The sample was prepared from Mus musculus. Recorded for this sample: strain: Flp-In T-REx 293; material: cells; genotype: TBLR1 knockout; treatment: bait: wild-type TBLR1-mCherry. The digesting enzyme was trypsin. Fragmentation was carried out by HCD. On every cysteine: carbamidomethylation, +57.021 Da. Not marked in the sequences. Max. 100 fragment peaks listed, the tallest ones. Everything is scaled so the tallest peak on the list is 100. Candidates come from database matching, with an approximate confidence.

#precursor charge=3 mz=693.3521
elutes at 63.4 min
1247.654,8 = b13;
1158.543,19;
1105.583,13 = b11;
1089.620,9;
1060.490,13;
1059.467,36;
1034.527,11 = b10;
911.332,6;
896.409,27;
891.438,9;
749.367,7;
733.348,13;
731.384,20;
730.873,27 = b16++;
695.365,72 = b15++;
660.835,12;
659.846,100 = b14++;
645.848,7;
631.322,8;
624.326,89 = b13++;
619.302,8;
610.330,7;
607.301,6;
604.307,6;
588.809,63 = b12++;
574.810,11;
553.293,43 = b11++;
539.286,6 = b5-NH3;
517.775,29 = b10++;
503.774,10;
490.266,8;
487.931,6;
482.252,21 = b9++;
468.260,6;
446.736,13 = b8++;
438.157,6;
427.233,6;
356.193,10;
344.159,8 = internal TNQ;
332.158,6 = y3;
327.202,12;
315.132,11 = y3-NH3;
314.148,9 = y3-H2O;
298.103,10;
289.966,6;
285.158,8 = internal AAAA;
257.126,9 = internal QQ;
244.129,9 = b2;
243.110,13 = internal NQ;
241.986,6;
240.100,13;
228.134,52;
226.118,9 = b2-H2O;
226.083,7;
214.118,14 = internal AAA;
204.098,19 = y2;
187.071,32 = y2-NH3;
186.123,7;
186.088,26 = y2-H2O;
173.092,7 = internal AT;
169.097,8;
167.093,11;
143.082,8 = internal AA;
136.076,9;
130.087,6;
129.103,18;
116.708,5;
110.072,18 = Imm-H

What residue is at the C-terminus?
G (glycine).

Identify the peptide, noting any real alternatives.
  DKLAQQHAAAAAAAAAATNQQG: confident